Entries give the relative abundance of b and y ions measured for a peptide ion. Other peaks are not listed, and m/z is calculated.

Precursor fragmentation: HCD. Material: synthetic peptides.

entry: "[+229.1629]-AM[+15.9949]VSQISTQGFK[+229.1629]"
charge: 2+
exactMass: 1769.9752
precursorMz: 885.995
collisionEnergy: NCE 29
moz: [301.2073,376.2757,448.2427,523.3442,547.3112,580.3656,708.4242,762.4017,809.4719,875.4858,896.5039,1009.5880,1137.6465,1191.6241,1224.6786,1323.7469]
height: [6191,10000,3333,2856,1904,7144,3333,3809,3333,1904,10000,4761,3333,1428,6191,1904]
label: ["b1","y1","b2","y2","b3","y3","y4","b5","y5","b6","y6","y7","y8","b9","y9","y10"]

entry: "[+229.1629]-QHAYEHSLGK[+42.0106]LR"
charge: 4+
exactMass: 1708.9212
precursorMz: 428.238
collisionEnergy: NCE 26
moz: [175.1190,248.1475,283.6660,288.2030,332.5014,358.2288,361.5121,399.2068,426.7561,429.7190,458.3085,495.2877,498.2485,515.3300,541.7645,572.8091,608.3276,628.4141,715.4461,858.4307]
height: [1200,4299,1500,600,3201,1801,3999,800,900,1801,1600,1801,3701,10000,2900,2000,2700,2800,1500,1899]
label: ["y1","b2 2+","b3 2+","y2","b6 3+","b1","b7 3+","b8 3+","y7 2+","b5 2+","y3","b2","b6 2+","y4","b7 2+","y9 2+","y10 2+","y5","y6","b5"]

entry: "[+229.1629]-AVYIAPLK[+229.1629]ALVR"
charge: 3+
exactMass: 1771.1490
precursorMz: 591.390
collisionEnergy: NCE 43
moz: [175.1190,274.1874,301.2073,387.2714,400.2757,408.2869,458.3085,464.8289,513.3553,548.8738,563.3391,605.4158,657.9311,676.4232,686.9475,693.4497,736.4818,747.4603,749.9917,799.5259,815.5665,928.6505,957.5970,1025.7032,1096.7404,1209.8245,1372.8878,1385.8921]
height: [8701,700,6899,600,7300,200,1300,100,3201,2100,10000,1200,1899,4500,1700,2200,1500,3401,1000,800,400,300,200,2900,1801,800,400,100]
label: ["y1","y2","b1","y3","b2","y5 2+","y4","y6 2+","y7 2+","y8 2+","b3","y9 2+","b8 2+","b4","y10 2+","b9 2+","y11 2+","b5","b10 2+","b11 2+","y5","y6","b7","y7","y8","y9","y10","b9"]

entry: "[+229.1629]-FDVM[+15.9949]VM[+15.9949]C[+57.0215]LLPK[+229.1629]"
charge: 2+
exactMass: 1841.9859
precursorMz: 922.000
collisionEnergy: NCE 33
moz: [376.2757,377.2386,473.3285,492.2656,586.4125,591.3340,699.4966,738.3694,837.4378,859.5273,984.4732,1006.5627,1105.6311,1144.5038,1257.5879,1370.6720]
height: [700,900,10000,3201,1200,1500,400,800,800,500,200,300,100,100,300,400]
label: ["y1","b1","y2","b2","y3","b3","y4","b4","b5","y5","b6","y6","y7","b7","b8","b9"]

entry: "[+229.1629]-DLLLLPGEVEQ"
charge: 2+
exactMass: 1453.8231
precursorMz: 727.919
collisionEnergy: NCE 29
moz: [147.0764,276.1190,345.1971,375.1874,458.2812,571.3653,658.3043,684.4493,771.3883,797.5334,951.6076,1080.6503,1179.7186,1308.7612]
height: [2200,1000,100,400,400,1300,3999,4399,600,10000,200,1500,1000,600]
label: ["y1","y2","b1","y3","b2","b3","y6","b4","y7","b5","b7","b8","b9","b10"]

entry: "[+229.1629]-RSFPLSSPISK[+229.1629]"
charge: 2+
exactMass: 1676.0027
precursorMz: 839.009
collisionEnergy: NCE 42
moz: [376.2757,386.2713,459.2740,463.3078,473.3033,502.7899,620.3718,673.4446,760.4766,847.5087,917.5406,960.5927,1004.5726,1057.6455,1204.7139,1214.7095,1291.7460,1301.7415]
height: [9199,5698,600,10000,2100,900,1600,8501,3201,3201,700,1100,1400,2900,500,400,600,1200]
label: ["y1","b1","b6 2+","y2","b2","b7 2+","b3","y4","y5","y6","b6","y7","b7","y8","y9","b9","y10","b10"]

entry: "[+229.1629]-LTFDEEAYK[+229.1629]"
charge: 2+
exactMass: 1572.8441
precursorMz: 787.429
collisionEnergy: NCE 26
moz: [343.2543,376.2757,444.3019,539.3391,591.3704,610.3762,706.3973,739.4188,835.4399,868.4614,964.4825,983.4883,1035.5197,1130.5568,1198.5829,1231.6044]
height: [6099,4099,2500,2000,2100,3701,10000,2300,2000,9399,3999,2200,2500,2700,2500,6401]
label: ["b1","y1","b2","y2","b3","y3","b4","y4","b5","y5","b6","y6","b7","y7","b8","y8"]

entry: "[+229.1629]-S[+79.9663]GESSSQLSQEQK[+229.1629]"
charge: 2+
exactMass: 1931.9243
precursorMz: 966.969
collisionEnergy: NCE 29
moz: [376.2757,397.1686,454.1900,504.3343,583.2326,633.3769,670.2646,757.2967,761.4355,848.4675,961.5516,972.3873,1085.4713,1089.6101,1176.6422,1263.6742,1300.5620,1350.7063,1429.6045,1479.7488,1536.7703]
height: [10000,8301,400,7402,5000,4099,900,500,3201,7100,3301,1600,2300,1801,1899,1200,500,2400,700,500,2300]
label: ["y1","b1","b2","y2","b3","y3","b4","b5","y4","y5","y6","b7","b8","y7","y8","y9","b10","y10","b11","y11","y12"]

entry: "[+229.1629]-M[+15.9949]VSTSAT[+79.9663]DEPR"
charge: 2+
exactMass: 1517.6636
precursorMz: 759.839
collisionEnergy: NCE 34
moz: [175.1190,272.1717,377.2056,401.2143,476.2740,516.2413,664.3537,751.3857,1118.4639]
height: [1000,10000,800,3201,300,800,500,300,300]
label: ["y1","y2","b1","y3","b2","y4","b4","b5","b8"]